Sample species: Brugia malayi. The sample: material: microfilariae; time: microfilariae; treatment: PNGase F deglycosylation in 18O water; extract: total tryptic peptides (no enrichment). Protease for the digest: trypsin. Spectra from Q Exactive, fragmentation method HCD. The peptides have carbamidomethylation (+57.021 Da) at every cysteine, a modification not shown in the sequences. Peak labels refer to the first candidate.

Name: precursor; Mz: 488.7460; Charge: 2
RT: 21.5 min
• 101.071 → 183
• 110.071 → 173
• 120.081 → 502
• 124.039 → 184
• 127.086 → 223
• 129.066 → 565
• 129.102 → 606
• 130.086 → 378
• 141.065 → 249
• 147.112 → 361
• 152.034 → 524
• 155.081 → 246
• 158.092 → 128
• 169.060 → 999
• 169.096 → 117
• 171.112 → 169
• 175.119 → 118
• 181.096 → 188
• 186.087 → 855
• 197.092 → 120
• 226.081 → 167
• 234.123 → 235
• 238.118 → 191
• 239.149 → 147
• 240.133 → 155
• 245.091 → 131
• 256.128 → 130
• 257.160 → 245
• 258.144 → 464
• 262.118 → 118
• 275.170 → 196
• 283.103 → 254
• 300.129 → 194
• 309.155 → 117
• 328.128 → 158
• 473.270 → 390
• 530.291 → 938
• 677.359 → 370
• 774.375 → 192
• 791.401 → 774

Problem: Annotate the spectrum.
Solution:
y1 +K: 147.11
y2 +Q: 275.17
y4 +PT: 473.27
y5 +G: 530.29
y6 +F: 677.36
y7 +N: 791.40
b2 +GQ: 186.09
b3 +N: 300.13
y1-H2O: 129.10
y1-NH3: 130.09
y2-H2O: 257.16
y2-NH3: 258.14
y7-NH3: 774.38
b2-NH3: 169.06
b3-NH3: 283.10
a2: 158.09
internal GP-CO: 127.09
internal GP: 155.08
internal NF-CO: 234.12
internal GPT-H2O: 238.12
internal GPT: 256.13
internal NF: 262.12
immonium Q: 101.07
immonium F: 120.08

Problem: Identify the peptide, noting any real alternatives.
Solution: GQNFGPTQK
Conf.: confident